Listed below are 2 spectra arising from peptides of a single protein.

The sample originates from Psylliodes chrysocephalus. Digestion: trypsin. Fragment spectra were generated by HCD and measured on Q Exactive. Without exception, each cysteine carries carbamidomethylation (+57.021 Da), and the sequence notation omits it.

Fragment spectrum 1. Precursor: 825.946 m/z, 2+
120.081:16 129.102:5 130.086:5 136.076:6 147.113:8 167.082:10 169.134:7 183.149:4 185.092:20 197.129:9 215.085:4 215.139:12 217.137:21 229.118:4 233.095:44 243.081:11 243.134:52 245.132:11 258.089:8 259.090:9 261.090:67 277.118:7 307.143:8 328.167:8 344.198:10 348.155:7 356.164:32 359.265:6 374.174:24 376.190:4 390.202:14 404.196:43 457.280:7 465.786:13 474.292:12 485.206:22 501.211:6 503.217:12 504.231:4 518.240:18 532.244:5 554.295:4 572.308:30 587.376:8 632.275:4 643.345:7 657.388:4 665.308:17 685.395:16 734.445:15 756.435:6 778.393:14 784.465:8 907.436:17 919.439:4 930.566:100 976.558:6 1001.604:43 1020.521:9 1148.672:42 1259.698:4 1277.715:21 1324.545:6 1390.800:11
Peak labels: 147.113 = y1; 359.265 = y3; 474.292 = y4; 587.376 = y5; 734.445 = y6; 930.566 = y8; 465.786 = y8++; 1001.604 = y9; 1148.672 = y10; 1277.715 = y11; 1390.800 = y12; 261.090 = b2; 374.174 = b3; 503.217 = b4; 129.102 = y1-H2O; 130.086 = y1-NH3; 1259.698 = y11-H2O; 243.081 = b2-H2O; 356.164 = b3-H2O; 485.206 = b4-H2O; 632.275 = b5-H2O; 233.095 = a2; 169.134 = int. PV-CO; 197.129 = int. PV; 215.139 = int. LE-CO; 217.137 = int. ML-CO; 229.118 = int. LD; 243.134 = int. LE; 245.132 = int. ML; 277.118 = int. EF; 344.198 = int. PVF; 348.155 = int. EFA; 390.202 = int. LEF; 457.280 = int. PVFL; 572.308 = int. PVFLD; 685.395 = int. PVFLDI; 120.081 = imm F
First choice: EMLEFAPVFLDIVK
Match confidence: very high, 99%
Other contenders: none in contention

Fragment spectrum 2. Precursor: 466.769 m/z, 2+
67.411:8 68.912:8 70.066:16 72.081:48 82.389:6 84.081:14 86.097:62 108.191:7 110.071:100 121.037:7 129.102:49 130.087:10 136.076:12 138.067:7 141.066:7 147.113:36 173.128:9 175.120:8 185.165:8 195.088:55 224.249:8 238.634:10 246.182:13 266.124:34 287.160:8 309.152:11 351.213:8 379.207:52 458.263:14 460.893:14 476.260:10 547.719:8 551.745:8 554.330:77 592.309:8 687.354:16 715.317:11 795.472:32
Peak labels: 147.113 = y1; 246.182 = y2; 554.330 = y5; 795.472 = y8; 195.088 = b2; 266.124 = b3; 379.207 = b4; 476.260 = b5; 238.634 = b5++; 287.160 = b6++; 687.354 = b7; 129.102 = y1-H2O; 130.087 = y1-NH3; 351.213 = a4; 70.066 = imm P; 72.081 = imm V; 84.081 = imm K-NH3; 86.097 = imm L/I; 110.071 = imm H
First choice: HGALPPNVK
Match confidence: very high, 99%
Other contenders: none in contention

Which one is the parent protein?
Neurochondrin-like protein (PSYICH_LOCUS10951, A0A9P0GHT7).

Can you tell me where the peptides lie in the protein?
EMLEFAPVFLDIVK (97-110), HGALPPNVK (677-685).

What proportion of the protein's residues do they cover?
23 of 730 residues (3%).